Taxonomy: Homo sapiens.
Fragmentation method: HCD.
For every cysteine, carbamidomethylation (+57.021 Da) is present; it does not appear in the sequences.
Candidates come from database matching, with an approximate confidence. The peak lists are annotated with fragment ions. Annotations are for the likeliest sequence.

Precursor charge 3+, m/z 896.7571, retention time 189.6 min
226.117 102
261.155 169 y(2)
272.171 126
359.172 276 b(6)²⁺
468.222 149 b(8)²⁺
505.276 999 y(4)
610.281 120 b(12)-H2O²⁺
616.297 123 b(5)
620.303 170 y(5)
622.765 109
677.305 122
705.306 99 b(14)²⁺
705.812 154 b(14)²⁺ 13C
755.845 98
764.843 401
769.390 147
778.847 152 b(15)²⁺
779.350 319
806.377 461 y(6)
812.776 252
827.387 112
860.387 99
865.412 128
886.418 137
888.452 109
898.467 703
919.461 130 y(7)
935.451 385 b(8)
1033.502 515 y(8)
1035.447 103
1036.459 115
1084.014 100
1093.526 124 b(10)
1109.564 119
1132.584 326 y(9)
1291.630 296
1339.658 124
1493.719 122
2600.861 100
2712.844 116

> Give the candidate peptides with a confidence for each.
HNIHNTFATGGSDGFVNIWDPFNK
Probability correct: 0.99
Also possible: none